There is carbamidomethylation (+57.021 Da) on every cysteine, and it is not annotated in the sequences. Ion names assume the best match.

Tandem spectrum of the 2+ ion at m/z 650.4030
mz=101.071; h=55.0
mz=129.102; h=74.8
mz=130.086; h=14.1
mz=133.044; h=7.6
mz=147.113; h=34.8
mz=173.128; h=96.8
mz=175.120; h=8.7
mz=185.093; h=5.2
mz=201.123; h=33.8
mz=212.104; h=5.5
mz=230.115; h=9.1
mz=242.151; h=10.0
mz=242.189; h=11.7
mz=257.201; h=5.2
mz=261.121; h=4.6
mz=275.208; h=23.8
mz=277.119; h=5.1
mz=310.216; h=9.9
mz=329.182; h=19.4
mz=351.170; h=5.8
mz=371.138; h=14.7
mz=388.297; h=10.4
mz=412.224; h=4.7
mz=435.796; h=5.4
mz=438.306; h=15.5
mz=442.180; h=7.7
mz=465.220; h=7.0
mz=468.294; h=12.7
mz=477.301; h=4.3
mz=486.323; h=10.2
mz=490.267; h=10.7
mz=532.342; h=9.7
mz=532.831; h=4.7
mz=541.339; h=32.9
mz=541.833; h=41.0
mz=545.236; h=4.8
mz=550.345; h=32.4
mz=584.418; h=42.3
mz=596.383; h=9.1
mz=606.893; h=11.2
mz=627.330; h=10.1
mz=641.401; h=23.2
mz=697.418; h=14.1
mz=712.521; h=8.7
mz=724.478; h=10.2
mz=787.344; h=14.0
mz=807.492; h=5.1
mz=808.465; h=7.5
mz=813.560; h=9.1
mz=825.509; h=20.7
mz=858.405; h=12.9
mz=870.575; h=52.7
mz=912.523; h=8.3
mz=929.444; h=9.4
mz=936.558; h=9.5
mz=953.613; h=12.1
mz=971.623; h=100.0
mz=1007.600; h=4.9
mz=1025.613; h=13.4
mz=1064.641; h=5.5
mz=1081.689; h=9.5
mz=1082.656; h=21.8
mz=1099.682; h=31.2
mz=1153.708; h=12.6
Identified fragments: 147.11 [y1], 275.21 [y2], 388.30 [y3], 584.42 [y5], 712.52 [y6], 813.56 [y7], 870.58 [y8], 435.80 [y8(2+)], 971.62 [y9], 486.32 [y9(2+)], 1099.68 [y10], 550.35 [y10(2+)], 606.89 [y11(2+)], 201.12 [b2], 329.18 [b3], 912.52 [b9], 1025.61 [b10], 1153.71 [b11], 129.10 [y1-H2O], 130.09 [y1-NH3], 257.20 [y2-H2O], 953.61 [y9-H2O], 1081.69 [y10-H2O], 1082.66 [y10-NH3], 541.34 [y10-H2O(2+)], 541.83 [y10-NH3(2+)], 412.22 [b4-H2O], 1007.60 [b10-H2O], 173.13 [a2], 641.40 [p-H2O(2+)], 212.10 [internal-QT-H2O], 230.12 [internal-QT], 242.15 [internal-LQ], 242.19 [internal-LK], 310.22 [internal-PVL], 101.07 [Imm-Q]
Candidates, best first: {"SLQTGTKPVLKK": "99%"}
Precursor error: -0.6 ppm
Cleavages seen: 10 of 11
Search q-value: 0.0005
Protein: Cytochrome b-c1 complex subunit 1, mitochondrial (COR1, P07256)
Measured neutral mass: 1298.791 Da
Peptide ends: one end was not made by the enzyme

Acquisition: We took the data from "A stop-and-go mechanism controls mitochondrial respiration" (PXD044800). The specimen is from Saccharomyces cerevisiae. Sample details: material: mitochondria. enzyme=trypsin. Recorded on Orbitrap Exploris 480.